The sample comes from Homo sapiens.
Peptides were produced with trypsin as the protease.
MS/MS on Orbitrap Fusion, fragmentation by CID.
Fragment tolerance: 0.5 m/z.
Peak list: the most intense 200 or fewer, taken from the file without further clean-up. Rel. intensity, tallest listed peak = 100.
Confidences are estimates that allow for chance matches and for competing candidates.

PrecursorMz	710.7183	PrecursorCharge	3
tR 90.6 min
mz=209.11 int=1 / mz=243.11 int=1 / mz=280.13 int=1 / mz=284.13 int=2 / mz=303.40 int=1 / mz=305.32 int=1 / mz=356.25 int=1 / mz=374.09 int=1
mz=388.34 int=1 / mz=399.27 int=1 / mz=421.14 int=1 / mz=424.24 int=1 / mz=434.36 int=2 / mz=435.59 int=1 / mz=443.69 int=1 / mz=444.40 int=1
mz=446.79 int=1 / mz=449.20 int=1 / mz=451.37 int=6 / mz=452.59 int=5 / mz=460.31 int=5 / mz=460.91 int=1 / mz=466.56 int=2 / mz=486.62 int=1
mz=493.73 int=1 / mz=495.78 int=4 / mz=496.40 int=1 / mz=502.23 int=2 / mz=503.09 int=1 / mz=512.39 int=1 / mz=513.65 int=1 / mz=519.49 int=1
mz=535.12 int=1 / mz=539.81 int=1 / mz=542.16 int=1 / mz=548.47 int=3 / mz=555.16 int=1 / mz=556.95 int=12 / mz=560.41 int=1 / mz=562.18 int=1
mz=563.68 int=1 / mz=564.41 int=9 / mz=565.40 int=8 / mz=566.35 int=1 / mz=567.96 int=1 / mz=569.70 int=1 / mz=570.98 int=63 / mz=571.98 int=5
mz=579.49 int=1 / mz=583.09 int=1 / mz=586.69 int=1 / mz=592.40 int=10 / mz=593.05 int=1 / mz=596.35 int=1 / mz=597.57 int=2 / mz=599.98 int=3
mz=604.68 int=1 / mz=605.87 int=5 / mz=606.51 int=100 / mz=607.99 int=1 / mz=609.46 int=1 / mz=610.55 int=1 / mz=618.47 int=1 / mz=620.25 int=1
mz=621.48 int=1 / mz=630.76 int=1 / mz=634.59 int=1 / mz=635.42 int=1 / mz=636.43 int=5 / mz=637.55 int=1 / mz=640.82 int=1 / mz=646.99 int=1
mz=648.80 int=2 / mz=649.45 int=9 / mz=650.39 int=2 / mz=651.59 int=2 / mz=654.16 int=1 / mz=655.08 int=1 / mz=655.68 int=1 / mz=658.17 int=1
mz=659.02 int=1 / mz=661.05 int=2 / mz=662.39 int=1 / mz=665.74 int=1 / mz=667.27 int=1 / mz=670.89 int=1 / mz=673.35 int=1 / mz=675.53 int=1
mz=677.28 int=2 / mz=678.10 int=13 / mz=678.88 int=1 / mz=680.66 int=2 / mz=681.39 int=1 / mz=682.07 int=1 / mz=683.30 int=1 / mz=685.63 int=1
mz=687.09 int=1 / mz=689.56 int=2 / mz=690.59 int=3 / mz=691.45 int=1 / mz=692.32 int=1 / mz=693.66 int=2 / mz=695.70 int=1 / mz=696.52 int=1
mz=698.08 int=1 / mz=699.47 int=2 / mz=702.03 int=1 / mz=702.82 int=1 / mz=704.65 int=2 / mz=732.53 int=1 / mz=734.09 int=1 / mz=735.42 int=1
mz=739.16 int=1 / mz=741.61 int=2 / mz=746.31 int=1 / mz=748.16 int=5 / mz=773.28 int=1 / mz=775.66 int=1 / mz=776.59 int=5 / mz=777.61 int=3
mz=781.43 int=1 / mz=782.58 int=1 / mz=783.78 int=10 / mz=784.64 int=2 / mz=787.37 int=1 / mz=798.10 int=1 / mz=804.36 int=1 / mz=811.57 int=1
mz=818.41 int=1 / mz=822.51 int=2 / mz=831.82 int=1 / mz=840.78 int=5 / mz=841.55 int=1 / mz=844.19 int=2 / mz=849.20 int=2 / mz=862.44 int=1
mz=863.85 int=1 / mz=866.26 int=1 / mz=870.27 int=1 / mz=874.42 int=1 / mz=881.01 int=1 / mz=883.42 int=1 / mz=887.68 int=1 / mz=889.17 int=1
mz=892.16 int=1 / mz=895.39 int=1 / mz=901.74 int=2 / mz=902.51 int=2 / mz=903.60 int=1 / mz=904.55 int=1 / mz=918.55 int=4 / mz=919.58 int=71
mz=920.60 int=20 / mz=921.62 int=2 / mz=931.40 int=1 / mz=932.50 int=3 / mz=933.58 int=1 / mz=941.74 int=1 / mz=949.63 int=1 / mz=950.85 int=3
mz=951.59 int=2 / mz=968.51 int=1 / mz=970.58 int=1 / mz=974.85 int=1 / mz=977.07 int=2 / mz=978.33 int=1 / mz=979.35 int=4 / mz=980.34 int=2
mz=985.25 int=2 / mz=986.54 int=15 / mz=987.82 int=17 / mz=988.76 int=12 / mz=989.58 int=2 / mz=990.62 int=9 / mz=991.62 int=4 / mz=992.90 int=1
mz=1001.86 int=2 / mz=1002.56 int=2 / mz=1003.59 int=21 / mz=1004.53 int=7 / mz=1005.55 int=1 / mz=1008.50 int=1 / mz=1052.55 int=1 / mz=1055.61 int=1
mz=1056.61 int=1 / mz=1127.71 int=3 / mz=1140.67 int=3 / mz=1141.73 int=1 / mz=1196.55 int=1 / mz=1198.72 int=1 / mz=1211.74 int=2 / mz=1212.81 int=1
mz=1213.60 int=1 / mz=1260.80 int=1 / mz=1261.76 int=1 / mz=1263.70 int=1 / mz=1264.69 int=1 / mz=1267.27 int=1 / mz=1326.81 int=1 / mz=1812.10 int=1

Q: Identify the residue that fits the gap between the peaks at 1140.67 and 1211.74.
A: The residue mass of alanine (A) is 71.04, which matches the gap of 71.07.

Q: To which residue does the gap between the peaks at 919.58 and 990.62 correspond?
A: Here the gap is 71.04, a match for alanine (A) with its residue mass of 71.04.

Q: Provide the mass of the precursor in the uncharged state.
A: First m/z − 1.00728, then × 3: 2129.133 Da.

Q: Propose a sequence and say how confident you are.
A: (tmtpro)-ETNPWAHAPDAANK(tmtpro)
Confidence in the match: 0.99

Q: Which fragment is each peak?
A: 606.51 b8++, 919.58 y6+, 570.98 b7++, 1003.59 b6+, 920.60 y6+ M+1, 986.54 b6-NH3+, 783.78 b12++, 990.62 y7+, 649.45 b3+, 564.41 y8++, 1004.53 b6+ M+1, 451.37 y1+, 748.16 b11++, 636.43 y3+, 460.31 y6++, 991.62 y7+ M+1, 495.78 y7++, 1140.67 b7+, 932.50 b5+, 1127.71 y8+, 548.47 y2-NH3+, 599.98 y9++, 741.61 y11++, 1211.74 b8+, 902.51 y6-NH3+, 849.20 y13++, 650.39 b3+ M+1, 822.51 y5+, 637.55 y3+ M+1, 933.58 b5+ M+1, 1141.73 b7+ M+1, 903.60 y6-NH3+ M+1, 1212.81 b8+ M+1

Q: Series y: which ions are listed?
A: y1, y3, y5, y6, y7, y8, y9, y11 and y13.

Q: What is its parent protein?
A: Protein numb homolog (NUMB, P49757), residues 393 to 406.